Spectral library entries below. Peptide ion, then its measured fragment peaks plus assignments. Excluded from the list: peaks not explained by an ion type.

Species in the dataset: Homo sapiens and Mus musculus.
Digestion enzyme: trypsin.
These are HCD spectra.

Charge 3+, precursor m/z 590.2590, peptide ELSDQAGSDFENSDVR
	mass_to_charge 120.081, int 100, id immonium F
	mass_to_charge 175.118, int 21, id y1
	mass_to_charge 203.066, int 10, id int. SD
	mass_to_charge 215.139, int 26, id a2
	mass_to_charge 225.124, int 8, id b2-H2O
	mass_to_charge 243.132, int 8, id b2
	mass_to_charge 274.187, int 76, id y2
	mass_to_charge 277.118, int 9, id int. FE
	mass_to_charge 331.124, int 16, id int. SDQ
	mass_to_charge 389.212, int 9, id y3
	mass_to_charge 444.212, int 8, id int. LSDQ
	mass_to_charge 476.246, int 21, id y4
	mass_to_charge 555.241, int 9, id b5-H2O
	mass_to_charge 573.258, int 21, id b5
	mass_to_charge 626.283, int 11, id b6-H2O
	mass_to_charge 701.317, int 18, id b7
	mass_to_charge 702.303, int 14, id y6-NH3
	mass_to_charge 719.332, int 54, id y6
	mass_to_charge 866.402, int 24, id y7
	mass_to_charge 903.365, int 10, id b9
	mass_to_charge 981.429, int 12, id y8
	mass_to_charge 1125.476, int 9, id y10
Probability correct: 99%

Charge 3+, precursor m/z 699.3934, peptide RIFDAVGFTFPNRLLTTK
	mass_to_charge 120.081, int 100, id immonium F
	mass_to_charge 129.102, int 40, id y1-H2O
	mass_to_charge 130.086, int 20, id y1-NH3
	mass_to_charge 147.113, int 33, id y1
	mass_to_charge 248.160, int 14, id y2
	mass_to_charge 349.208, int 7, id y3
	mass_to_charge 471.791, int 11, id y8++
	mass_to_charge 532.288, int 12, id b4
	mass_to_charge 603.326, int 13, id b5
	mass_to_charge 693.393, int 10, id precursor-H2O+++
	mass_to_charge 693.722, int 16, id precursor-NH3+++
	mass_to_charge 702.397, int 13, id b6
	mass_to_charge 759.415, int 31, id b7
	mass_to_charge 761.410, int 8, id b13++
	mass_to_charge 874.489, int 15, id b15++
	mass_to_charge 906.485, int 15, id b8
	mass_to_charge 916.008, int 9, id b16-H2O++
	mass_to_charge 925.010, int 14, id b16++
	mass_to_charge 942.575, int 46, id y8
	mass_to_charge 961.540, int 9, id y17-H2O++
	mass_to_charge 975.536, int 11, id b17++
	mass_to_charge 989.519, int 13, id b9-H2O
	mass_to_charge 1007.531, int 17, id b9
	mass_to_charge 1089.643, int 12, id y9
	mass_to_charge 1154.597, int 8, id b10
	mass_to_charge 1190.693, int 10, id y10
Probability correct: 99%

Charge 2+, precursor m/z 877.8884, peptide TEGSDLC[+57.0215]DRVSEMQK
	mass_to_charge 129.102, int 56, id y1-H2O
	mass_to_charge 130.086, int 30, id y1-NH3
	mass_to_charge 147.113, int 60, id y1
	mass_to_charge 203.102, int 58, id a2
	mass_to_charge 231.097, int 68, id b2
	mass_to_charge 257.161, int 33, id y2-H2O
	mass_to_charge 258.144, int 60, id y2-NH3
	mass_to_charge 260.108, int 18, id int. MQ
	mass_to_charge 275.170, int 39, id y2
	mass_to_charge 288.121, int 23, id b3
	mass_to_charge 406.213, int 43, id y3
	mass_to_charge 490.179, int 28, id b5
	mass_to_charge 535.259, int 15, id y4
	mass_to_charge 622.288, int 25, id y5
	mass_to_charge 633.304, int 57, id y10++
	mass_to_charge 666.287, int 23, id b12-H2O++
	mass_to_charge 675.289, int 18, id b12++
	mass_to_charge 762.844, int 100, id y13++
	mass_to_charge 804.836, int 20, id b14++
	mass_to_charge 827.365, int 16, id y14++
	mass_to_charge 868.885, int 58, id precursor-H2O++
	mass_to_charge 869.377, int 99, id precursor-NH3++
	mass_to_charge 992.479, int 15, id y8
	mass_to_charge 1034.428, int 15, id b9
	mass_to_charge 1133.497, int 16, id b10
	mass_to_charge 1152.516, int 35, id y9
	mass_to_charge 1265.599, int 32, id y10
	mass_to_charge 1321.568, int 17, id a12
	mass_to_charge 1349.568, int 75, id b12
	mass_to_charge 1380.607, int 17, id y11
	mass_to_charge 1480.600, int 72, id b13
	mass_to_charge 1524.685, int 32, id y13
	mass_to_charge 1608.653, int 54, id b14
Probability correct: 98%